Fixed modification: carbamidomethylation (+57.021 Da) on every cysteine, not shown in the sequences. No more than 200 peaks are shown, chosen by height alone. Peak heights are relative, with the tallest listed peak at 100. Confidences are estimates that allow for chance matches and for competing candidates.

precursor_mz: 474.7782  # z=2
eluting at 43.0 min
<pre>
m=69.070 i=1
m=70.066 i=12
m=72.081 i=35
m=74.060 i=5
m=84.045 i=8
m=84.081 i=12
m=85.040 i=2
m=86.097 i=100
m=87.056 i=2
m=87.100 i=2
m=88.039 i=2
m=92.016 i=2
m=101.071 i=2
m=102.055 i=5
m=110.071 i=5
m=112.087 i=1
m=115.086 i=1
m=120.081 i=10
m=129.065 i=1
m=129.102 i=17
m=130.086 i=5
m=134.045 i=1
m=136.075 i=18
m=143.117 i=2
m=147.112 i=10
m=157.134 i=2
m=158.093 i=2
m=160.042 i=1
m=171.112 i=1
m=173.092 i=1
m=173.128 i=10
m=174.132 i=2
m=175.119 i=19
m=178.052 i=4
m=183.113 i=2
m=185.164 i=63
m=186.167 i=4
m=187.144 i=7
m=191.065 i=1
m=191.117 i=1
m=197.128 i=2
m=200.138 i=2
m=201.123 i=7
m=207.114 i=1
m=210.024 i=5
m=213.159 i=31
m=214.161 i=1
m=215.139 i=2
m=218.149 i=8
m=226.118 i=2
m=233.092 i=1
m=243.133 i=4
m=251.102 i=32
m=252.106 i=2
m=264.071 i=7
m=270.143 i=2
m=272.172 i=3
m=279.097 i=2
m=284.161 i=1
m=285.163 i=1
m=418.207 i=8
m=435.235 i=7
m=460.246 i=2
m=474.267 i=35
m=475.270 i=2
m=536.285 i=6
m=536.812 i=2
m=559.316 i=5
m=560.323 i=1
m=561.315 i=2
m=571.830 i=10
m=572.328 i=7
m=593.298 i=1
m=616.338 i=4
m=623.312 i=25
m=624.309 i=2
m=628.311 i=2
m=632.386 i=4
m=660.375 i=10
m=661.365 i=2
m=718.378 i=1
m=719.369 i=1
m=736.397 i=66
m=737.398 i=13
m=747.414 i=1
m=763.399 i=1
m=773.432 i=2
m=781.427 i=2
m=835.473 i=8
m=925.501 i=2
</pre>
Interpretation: IVLSTPYR
Confidence: high, 99%
Other contenders: nothing close
Monoisotopic mass: 947.5440 Da; Bonds covered: 6 of 7; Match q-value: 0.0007; From protein: Alpha-1,2-mannosidase (RAM_08105, A0A9R0NT48); Residues: 977-984; Protein's organism: Amycolatopsis mediterranei; Measured neutral mass: 947.542 Da
What each peak is: L/I immonium at 86.097 | y6 at 736.397 | a2 at 185.164 | V immonium at 72.081 | b2 at 213.159 | y5 at 623.312 | y1 at 175.119 | Y immonium at 136.075 | y6 isotope at 737.398 | P immonium at 70.066 | internal-LS-CO at 173.128 | y7 at 835.473 | y3-NH3 at 418.207 | y3 at 435.235 | internal-LS at 201.123 | y4 at 536.285 | T immonium at 74.060 | a2 isotope at 186.167 | internal-LS-CO isotope at 174.132 | L/I immonium isotope at 87.100 | internal-LS-H2O at 183.113 | y1-NH3 at 158.093 | b2 isotope at 214.161 | y6-NH3 at 719.369 | y6-H2O at 718.378 | R-NH3 immonium at 112.087

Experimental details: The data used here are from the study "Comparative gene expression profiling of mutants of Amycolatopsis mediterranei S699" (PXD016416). Taxon: Amycolatopsis mediterranei S699. Recorded for this sample: material: cells. The proteins underwent trypsin digestion. The experiment used Q Exactive as its mass spectrometer.